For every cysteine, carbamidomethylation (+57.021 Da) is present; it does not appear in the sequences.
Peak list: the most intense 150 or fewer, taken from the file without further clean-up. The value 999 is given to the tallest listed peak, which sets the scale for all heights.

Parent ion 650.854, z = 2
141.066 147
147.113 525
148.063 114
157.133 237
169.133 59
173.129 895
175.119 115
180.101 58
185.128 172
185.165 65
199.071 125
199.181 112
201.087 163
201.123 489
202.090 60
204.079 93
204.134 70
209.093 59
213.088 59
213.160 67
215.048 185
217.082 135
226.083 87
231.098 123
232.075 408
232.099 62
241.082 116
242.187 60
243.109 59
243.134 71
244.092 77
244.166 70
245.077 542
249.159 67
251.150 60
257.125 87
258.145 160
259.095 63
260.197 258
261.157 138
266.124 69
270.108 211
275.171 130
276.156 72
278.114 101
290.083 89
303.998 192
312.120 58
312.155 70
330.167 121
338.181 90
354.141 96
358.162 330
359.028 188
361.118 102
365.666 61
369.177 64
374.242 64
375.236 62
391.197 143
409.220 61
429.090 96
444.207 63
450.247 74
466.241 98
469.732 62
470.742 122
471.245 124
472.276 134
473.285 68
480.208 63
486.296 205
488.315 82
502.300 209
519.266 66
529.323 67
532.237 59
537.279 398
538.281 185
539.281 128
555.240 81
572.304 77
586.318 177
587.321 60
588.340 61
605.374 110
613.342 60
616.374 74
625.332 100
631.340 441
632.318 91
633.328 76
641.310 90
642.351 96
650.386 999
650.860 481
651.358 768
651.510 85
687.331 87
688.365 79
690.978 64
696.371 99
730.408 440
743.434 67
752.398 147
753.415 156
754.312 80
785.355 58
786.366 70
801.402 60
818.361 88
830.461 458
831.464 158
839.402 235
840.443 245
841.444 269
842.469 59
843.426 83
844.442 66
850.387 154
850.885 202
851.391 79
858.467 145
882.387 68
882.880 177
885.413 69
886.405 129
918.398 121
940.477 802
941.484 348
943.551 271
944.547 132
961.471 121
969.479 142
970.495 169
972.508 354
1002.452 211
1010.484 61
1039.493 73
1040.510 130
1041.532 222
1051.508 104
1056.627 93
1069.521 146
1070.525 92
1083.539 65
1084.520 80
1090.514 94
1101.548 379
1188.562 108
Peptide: DELLSEKPEIK
Match confidence: 99%
Elemental formula: C57H97N13O21 | Monoisotopic mass: 1299.6922 Da | Cleavages seen: 7 of 10 | Protein: Nuclear factor 1 B-type (NFIB, Q0VCL6) | Position in protein: 59-69
Ions assigned:
- b(2), 245.08
- y(1), 147.11
- y(7), 830.46
- b(3), 358.16
- y(8), 943.55
- y(2), 260.20
- y(4), 486.30
- y(7) isotope, 831.46
- a(2), 217.08
- y(8)^2+, 472.28
- y(8) isotope, 944.55
- b(4), 471.25
- a(3), 330.17
- y(9), 1056.63
- y(6), 743.43
- y(2)-H2O, 242.19
Apparently also in the isolation window: SLENQVENLQK, charge 2, m/z 651.34; its peaks: b(2) 201.12, y(2) 275.17, b(4) 444.21, y(4) 502.30, y(5) 631.34, y(6) 730.41, y(7) 858.47, y(8) 972.51, y(9) 1101.55

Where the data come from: Biological source: Bos taurus. Conditions of this sample: material: testes parenchyma. Enzyme used for proteolysis: trypsin. Peptides were fragmented with HCD and the spectra were recorded on Q Exactive.